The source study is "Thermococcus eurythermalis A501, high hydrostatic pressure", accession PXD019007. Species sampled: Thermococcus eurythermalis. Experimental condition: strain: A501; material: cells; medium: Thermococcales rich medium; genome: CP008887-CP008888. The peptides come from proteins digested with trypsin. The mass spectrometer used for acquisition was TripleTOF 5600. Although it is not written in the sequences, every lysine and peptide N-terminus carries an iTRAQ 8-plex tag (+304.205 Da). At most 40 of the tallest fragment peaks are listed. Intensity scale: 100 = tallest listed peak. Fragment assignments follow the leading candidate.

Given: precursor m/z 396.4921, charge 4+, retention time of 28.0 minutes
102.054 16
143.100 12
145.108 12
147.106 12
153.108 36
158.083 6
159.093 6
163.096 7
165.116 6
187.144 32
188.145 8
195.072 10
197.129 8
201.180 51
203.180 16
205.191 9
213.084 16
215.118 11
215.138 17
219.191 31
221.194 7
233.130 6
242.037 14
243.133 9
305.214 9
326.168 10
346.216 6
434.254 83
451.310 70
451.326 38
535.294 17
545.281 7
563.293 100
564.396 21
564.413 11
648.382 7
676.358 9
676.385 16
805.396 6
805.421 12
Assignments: {"y1 +K": 451.326, "y2 +L": 564.396, "b1 +E": 434.254, "b2 +E": 563.293, "b3 +I": 676.385, "b4 +E": 805.421, "b2-18": 545.281, "a2": 535.294, "a3": 648.382, "immonium E": 102.054, "whole tag": 305.214}
Best candidate: EEIETILK (99%)
PTMs: only the fixed ones
Formula: C57[13C]14H123N15[15N]2O22
Theoretical neutral mass: 1581.9439 Da
Share of listed intensity explained: 42%
Backbone bonds with an ion: 6 of 7
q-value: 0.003
From protein: Ornithine carbamoyltransferase (TEU_07075, A0A097QUI5)
Species: Thermococcus eurythermalis
Order not fixed by the main ion series: T5-I6